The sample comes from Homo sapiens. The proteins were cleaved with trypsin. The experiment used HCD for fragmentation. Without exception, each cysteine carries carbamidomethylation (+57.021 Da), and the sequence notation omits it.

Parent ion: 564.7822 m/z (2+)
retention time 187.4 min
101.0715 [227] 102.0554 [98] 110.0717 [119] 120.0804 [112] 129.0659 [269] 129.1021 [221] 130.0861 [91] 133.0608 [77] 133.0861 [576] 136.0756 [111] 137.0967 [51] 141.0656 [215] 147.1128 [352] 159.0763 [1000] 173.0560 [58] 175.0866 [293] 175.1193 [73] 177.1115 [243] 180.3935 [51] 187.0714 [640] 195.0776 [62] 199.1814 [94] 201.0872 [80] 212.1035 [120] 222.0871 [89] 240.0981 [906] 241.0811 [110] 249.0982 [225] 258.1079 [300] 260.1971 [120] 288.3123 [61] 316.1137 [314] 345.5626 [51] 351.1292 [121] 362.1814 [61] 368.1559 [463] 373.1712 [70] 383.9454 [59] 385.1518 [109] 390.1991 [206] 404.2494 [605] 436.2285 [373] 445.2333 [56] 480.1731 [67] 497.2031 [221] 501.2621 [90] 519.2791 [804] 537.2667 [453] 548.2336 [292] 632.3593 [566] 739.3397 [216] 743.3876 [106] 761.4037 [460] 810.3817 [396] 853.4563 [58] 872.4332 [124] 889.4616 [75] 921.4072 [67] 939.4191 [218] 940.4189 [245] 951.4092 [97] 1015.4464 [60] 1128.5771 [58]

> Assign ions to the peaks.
[(147.11, "y1"), (260.20, "y2"), (404.25, "y4"), (519.28, "y5"), (632.36, "y6"), (761.40, "y7"), (889.46, "y8"), (445.23, "y8^2"), (240.10, "b2"), (368.16, "b3"), (497.20, "b4"), (129.10, "y1-H2O"), (130.09, "y1-NH3"), (501.26, "y5-H2O"), (743.39, "y7-H2O"), (872.43, "y8-NH3"), (436.23, "y8-H2O^2"), (222.09, "b2-H2O"), (351.13, "b3-NH3"), (480.17, "b4-NH3"), (212.10, "a2"), (173.06, "internal DG"), (258.11, "internal QE"), (373.17, "internal LDGS"), (101.07, "immonium Q"), (102.06, "immonium E")]

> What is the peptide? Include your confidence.
[Gln->pyro-Glu]-QQQELDGSLK 0.99

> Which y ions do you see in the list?
y1, y2, y4, y5, y6, y7 and y8.

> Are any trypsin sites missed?
No site was missed.

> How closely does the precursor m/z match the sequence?
The computed m/z is 564.7802; the error is therefore +3.5 ppm.

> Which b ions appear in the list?
b2, b3 and b4.